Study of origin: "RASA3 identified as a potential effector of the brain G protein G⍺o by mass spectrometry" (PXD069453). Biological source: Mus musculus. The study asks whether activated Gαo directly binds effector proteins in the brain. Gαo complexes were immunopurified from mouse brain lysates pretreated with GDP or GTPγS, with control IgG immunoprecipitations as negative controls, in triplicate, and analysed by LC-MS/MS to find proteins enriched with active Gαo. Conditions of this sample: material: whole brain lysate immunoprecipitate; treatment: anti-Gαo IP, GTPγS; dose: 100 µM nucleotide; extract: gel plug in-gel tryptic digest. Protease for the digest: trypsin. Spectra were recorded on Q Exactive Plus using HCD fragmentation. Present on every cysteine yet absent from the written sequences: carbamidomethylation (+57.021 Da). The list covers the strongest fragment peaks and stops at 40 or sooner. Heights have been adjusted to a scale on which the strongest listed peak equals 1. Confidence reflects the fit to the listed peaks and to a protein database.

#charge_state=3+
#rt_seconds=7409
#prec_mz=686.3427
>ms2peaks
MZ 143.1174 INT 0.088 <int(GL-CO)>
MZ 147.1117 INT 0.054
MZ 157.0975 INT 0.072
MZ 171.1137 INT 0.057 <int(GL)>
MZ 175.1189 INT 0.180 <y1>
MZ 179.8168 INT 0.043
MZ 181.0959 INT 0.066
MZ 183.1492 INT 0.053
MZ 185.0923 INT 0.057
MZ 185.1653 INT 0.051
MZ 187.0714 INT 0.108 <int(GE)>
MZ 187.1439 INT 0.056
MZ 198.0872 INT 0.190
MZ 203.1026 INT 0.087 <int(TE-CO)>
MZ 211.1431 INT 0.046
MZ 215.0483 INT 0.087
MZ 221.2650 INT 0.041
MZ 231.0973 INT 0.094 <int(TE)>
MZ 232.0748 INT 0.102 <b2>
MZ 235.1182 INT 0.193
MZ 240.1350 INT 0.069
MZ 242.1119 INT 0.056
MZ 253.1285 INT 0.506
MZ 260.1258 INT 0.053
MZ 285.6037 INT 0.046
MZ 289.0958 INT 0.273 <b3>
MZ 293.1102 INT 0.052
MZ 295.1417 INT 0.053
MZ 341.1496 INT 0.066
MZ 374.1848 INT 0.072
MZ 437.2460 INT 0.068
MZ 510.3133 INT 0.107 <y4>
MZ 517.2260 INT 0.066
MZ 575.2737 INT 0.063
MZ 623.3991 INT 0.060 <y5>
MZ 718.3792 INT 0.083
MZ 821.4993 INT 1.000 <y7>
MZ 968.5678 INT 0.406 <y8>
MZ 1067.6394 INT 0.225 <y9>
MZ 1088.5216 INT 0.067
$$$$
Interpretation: ACGLGEGDTEVFPTLHVVR, probability 90%
Molecular formula: C89H141N25O29S; Precursor mass error: +0.7 ppm; Source protein: Non-lysosomal glucosylceramidase (Gba2, Q69ZF3); Position in protein: 753-771; Measured neutral mass: 2056.006 Da